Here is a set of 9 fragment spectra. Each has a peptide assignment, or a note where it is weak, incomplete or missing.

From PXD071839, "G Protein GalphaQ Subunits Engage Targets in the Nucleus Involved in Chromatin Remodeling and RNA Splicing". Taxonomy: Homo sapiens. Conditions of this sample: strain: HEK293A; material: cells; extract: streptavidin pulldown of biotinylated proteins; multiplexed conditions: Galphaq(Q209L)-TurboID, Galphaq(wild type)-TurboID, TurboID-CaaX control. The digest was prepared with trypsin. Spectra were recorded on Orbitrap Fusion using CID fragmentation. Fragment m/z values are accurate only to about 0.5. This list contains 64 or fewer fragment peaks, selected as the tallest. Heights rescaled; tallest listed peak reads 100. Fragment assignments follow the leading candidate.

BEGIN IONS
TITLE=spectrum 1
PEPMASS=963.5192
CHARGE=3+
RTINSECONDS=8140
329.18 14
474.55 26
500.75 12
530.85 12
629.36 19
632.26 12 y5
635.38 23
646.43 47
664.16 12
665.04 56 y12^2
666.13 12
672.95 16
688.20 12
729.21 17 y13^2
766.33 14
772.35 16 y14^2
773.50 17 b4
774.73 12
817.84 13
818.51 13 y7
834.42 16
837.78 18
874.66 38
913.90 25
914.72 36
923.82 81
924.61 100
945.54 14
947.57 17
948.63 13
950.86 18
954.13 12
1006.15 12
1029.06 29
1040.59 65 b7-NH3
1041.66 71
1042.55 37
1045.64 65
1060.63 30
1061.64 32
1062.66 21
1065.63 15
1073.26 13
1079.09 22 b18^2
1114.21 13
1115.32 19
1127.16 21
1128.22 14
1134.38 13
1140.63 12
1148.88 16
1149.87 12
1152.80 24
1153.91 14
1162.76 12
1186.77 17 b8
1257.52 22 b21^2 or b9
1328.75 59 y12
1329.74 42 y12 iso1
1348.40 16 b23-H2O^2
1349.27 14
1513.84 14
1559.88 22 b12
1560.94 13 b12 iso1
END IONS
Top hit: (tmtpro)-ILLENLGEASSQPSPTQSVQETVR as its M+1 isotope
Estimated confidence: 85%
Protein match: Intermembrane lipid transfer protein VPS13C (VPS13C, Q709C8) | Taxon: Homo sapiens

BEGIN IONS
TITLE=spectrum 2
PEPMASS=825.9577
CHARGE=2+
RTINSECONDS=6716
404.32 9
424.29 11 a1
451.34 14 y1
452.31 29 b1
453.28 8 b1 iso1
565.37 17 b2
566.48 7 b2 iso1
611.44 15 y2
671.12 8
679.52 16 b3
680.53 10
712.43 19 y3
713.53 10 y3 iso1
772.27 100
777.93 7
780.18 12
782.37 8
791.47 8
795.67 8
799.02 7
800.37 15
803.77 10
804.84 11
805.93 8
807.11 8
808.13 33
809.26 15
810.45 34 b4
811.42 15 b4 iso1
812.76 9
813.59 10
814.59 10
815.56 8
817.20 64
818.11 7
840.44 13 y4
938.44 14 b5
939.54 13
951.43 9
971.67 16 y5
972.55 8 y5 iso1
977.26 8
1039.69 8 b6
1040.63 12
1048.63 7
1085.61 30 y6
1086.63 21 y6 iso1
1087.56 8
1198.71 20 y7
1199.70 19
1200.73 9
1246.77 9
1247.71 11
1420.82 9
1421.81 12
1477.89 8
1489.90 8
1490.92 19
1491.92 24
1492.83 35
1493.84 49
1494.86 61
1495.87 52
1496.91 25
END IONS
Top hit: (tmtpro)-FINMQTC(cam)K(tmtpro) as its M+1 isotope
Estimated confidence: 98%
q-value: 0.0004 | Protein match: TBC1 domain family member 31 (TBC1D31, Q96DN5) | Taxon: Homo sapiens

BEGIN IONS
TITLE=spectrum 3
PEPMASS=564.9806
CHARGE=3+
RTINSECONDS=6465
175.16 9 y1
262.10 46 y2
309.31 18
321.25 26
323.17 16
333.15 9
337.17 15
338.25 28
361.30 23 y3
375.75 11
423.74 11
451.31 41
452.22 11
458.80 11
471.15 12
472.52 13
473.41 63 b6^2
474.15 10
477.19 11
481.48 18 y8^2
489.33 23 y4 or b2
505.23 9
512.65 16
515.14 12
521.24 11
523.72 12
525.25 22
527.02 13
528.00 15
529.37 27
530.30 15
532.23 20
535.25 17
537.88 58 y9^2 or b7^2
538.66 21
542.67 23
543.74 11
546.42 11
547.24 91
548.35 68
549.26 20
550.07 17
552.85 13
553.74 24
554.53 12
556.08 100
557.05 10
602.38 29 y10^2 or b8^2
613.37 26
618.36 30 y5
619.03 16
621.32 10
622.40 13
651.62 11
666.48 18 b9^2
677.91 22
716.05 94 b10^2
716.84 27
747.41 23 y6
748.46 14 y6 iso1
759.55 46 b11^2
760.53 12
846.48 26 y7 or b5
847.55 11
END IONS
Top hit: (tmtpro)-ALEIDVEEQVSR as its M+1 isotope
Estimated confidence: 99%
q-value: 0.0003 | Protein match: A-kinase anchor protein 9 (AKAP9, Q99996) | Taxon: Homo sapiens

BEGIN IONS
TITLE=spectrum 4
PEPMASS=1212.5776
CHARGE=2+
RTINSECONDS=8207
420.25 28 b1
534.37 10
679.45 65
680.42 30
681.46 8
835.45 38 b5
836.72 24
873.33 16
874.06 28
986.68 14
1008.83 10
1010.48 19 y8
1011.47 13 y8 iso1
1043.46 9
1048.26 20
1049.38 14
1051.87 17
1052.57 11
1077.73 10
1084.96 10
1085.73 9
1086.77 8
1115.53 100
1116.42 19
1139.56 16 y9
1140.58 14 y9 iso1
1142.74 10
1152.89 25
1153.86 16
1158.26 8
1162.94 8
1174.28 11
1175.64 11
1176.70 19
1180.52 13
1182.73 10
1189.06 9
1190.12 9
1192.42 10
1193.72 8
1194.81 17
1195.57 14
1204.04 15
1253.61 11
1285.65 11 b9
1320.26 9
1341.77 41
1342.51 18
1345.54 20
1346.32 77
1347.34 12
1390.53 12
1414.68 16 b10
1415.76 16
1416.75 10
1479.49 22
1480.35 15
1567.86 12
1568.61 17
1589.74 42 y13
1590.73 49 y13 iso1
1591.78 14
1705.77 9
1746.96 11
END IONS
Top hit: (tmtpro)-N(deam)SNVDSSYLESLYQSC(cam)PR
Estimated confidence: 55%

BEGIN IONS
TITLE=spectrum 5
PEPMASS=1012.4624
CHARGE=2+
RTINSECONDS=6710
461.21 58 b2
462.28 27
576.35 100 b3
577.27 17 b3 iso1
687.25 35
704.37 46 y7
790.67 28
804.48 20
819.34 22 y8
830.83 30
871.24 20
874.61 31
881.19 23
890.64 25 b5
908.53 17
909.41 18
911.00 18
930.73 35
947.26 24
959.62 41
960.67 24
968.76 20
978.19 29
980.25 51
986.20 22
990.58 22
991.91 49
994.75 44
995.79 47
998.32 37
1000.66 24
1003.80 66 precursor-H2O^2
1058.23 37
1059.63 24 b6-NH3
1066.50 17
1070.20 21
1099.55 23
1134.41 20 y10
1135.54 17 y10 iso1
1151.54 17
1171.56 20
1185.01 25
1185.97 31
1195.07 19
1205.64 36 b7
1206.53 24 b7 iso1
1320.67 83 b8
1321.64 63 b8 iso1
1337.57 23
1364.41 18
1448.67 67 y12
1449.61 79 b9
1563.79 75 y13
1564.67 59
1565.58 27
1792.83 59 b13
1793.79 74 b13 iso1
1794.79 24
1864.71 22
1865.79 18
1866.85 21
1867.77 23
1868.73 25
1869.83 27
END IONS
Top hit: (tmtpro)-GVDWQWEDQ(deam)DGGNGR
Estimated confidence: 85%
Alternative assignments: (tmtpro)-GVDWQWEDQDGGN(deam)GR [10%]
Same sequence; the site is what is uncertain.
Protein match: E3 ubiquitin-protein ligase MIB1 (MIB1, Q86YT6) | Taxon: Homo sapiens

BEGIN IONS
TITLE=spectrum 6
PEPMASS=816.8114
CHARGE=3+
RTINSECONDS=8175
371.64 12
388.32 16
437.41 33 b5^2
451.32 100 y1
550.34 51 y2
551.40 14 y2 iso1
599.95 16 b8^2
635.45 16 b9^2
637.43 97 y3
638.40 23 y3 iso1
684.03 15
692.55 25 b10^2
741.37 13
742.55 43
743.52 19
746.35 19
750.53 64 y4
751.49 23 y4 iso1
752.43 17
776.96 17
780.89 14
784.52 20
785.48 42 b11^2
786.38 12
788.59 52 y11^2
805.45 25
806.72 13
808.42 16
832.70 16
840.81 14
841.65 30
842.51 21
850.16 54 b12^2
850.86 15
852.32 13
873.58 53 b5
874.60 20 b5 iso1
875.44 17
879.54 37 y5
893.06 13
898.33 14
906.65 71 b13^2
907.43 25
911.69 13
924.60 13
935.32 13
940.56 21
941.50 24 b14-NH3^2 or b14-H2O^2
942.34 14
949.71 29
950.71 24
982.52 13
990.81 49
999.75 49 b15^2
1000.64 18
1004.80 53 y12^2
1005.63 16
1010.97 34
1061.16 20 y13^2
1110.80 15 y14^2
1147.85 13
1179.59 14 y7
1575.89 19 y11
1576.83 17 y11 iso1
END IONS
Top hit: MPVIK(tmtpro)PDIANWELSVK(tmtpro)
Estimated confidence: 99%
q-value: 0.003 | Protein match: Propionyl-CoA carboxylase alpha chain, mitochondrial (PCCA, P05165) | Taxon: Homo sapiens

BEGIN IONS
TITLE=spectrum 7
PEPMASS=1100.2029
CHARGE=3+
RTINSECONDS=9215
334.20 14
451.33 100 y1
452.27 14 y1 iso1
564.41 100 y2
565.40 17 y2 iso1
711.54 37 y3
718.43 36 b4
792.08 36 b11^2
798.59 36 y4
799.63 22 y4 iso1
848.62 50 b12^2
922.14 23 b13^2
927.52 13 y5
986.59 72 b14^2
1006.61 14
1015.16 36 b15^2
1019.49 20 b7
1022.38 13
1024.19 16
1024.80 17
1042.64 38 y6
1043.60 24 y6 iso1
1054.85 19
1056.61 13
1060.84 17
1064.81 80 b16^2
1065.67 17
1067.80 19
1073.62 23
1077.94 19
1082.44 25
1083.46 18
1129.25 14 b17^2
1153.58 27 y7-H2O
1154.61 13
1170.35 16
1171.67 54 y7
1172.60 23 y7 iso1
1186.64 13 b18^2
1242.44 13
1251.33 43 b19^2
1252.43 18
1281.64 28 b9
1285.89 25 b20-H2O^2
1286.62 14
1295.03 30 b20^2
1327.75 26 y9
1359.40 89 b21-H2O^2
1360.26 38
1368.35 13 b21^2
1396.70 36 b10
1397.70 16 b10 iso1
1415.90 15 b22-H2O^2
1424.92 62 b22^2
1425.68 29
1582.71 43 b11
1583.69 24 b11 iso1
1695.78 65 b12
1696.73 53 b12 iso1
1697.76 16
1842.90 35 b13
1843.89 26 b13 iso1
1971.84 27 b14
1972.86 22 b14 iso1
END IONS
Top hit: (tmtpro)-ADNLN(deam)GEDFDWLFEGVEDESFLK(tmtpro)
Estimated confidence: 85%
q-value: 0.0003 | Protein match: HAUS augmin-like complex subunit 3 (HAUS3, Q68CZ6) | Taxon: Homo sapiens

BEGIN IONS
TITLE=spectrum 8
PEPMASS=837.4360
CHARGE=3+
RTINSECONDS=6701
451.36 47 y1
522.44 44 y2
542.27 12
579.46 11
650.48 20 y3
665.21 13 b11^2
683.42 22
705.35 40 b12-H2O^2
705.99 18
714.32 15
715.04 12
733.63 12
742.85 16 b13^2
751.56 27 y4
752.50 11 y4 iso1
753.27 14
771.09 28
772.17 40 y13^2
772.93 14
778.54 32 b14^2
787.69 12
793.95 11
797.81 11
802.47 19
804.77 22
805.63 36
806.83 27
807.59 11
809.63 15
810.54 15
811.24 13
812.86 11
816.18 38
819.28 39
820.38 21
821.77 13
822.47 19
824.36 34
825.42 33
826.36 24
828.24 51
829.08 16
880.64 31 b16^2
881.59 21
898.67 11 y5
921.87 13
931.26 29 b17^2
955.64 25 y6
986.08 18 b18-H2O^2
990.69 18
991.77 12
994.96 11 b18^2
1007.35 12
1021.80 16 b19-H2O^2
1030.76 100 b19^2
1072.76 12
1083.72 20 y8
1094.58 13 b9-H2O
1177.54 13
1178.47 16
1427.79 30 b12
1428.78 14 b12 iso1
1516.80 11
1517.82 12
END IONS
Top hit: (tmtpro)-AAVN(deam)GYSGSDTVGAGFTQAK(tmtpro)
Estimated confidence: 75%

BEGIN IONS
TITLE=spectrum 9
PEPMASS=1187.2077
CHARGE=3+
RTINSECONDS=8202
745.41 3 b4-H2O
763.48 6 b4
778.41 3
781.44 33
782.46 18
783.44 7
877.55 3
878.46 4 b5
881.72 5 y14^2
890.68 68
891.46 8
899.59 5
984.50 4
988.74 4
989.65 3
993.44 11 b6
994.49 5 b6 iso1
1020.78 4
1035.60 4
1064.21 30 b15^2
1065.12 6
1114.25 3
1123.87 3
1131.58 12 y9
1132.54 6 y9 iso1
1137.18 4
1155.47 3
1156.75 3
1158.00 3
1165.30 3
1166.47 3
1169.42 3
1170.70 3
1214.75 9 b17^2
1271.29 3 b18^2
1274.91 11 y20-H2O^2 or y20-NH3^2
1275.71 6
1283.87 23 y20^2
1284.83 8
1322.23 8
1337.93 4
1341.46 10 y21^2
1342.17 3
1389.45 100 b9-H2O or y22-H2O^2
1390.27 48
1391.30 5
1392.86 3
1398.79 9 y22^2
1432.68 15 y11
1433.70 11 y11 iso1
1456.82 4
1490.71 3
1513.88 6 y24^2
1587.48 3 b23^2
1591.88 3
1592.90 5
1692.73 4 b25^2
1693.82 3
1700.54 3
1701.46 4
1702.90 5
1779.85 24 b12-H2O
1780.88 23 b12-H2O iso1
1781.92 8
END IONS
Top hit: (tmtpro)-IDDDDDERENFEITDWDLQNEFNPNR as its M+1 isotope
Estimated confidence: 65%
Alternative assignments: (tmtpro)-IDDDDDERENFEITDWDLQN(deam)EFNPNR [10%]; (tmtpro)-IDDDDDERENFEITDWDLQNEFNPN(deam)R [5%]